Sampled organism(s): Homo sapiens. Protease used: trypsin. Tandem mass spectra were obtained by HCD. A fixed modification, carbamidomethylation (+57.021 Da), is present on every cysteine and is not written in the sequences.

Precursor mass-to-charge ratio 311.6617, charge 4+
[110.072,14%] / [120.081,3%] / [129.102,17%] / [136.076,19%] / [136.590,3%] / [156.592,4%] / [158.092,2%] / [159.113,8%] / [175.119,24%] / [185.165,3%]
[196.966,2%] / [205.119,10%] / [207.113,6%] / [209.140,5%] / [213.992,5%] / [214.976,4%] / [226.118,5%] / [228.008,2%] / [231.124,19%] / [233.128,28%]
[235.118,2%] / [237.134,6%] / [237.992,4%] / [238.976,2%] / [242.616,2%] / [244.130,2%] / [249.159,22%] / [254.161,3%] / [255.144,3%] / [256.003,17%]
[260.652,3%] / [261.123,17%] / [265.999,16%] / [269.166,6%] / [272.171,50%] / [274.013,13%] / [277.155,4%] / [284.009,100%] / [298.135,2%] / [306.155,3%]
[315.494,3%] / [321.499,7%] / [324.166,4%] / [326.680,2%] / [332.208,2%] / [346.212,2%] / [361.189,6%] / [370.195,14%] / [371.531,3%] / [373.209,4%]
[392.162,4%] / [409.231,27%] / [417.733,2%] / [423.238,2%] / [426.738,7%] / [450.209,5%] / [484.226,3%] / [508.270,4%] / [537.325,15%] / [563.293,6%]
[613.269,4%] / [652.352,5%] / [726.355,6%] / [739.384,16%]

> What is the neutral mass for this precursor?
It comes to 1242.618 Da, via (m/z − 1.00728) × 4.

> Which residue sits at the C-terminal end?
R = arginine.

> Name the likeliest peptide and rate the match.
MPYISDKHPR
Confidence in the match: almost certain, 99%

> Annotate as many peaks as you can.
110.072 imm H
136.076 imm Y
136.590 y2++
158.092 y1-NH3
175.119 y1
205.119 y3++
254.161 y2-H2O
255.144 y2-NH3
260.652 y4-NH3++
269.166 y4++
272.171 y2
326.680 y5++
361.189 y6-H2O++
370.195 y6++
371.531 y9+++
392.162 b3
409.231 y3
417.733 y7-H2O++
426.738 y7++
508.270 y8++
537.325 y4
652.352 y5
739.384 y6

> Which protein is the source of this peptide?
Kelch-like protein 20 (KLHL20, Q9Y2M5), residues 43 to 52.

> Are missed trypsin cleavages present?
Yes, 1; the enzyme did not cut after K7.

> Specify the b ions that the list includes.
b3.